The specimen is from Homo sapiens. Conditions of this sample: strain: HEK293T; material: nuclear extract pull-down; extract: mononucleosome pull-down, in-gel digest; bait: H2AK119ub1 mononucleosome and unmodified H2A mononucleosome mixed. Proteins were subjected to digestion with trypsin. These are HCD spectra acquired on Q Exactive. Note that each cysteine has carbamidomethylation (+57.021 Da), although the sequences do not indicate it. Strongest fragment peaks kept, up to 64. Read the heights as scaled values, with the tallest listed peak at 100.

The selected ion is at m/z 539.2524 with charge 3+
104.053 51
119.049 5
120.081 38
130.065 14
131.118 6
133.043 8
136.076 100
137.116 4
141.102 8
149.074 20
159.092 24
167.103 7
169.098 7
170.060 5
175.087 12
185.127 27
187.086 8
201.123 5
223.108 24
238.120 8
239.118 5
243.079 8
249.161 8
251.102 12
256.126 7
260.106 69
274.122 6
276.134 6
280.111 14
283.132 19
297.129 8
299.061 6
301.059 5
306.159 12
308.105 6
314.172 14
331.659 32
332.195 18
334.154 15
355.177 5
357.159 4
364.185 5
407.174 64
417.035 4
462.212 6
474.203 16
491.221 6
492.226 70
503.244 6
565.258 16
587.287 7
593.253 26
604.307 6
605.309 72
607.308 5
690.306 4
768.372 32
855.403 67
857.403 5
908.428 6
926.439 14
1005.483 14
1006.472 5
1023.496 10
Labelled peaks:
y1	185.13
y2	332.20
y3	492.23
y4	605.31
y5	768.37
y6	855.40
y7	926.44
y8	1023.50
b2	260.11
b3	407.17
b4	593.25
b5	690.31
y7-H2O	908.43
y8-H2O	1005.48
y8-NH3	1006.47
y8-H2O++	503.24
b2-NH3	243.08
a4	565.26
int(PA-CO)	141.10
int(PA)	169.10
int(SY-CO)	223.11
int(PAS-H2O)	238.12
int(SY)	251.10
int(PAS)	256.13
int(LC)	274.12
int(QF)	276.13
int(CF-CO)	280.11
int(FW-CO)	306.16
int(CF)	308.11
int(FW)	334.15
int(WPA)	355.18
int(SYL)	364.19
int(QFW)	462.21
imm M	104.05
imm F	120.08
imm C(cam)	133.04
imm Y	136.08
imm W	159.09
Peptide matches:
- MQFWPASYLCFR(+10) (almost certain, 99%)
PTMs: a heavy SILAC label on R12; Calculated monoisotopic mass: 1614.7351 Da; Explained intensity: 79%; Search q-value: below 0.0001; From protein: Myb-binding protein 1A (MYBBP1A, Q9BQG0); Species: Homo sapiens; Precursor neutral mass: 1614.735 Da; Order not fixed by the main ion series: M1-Q2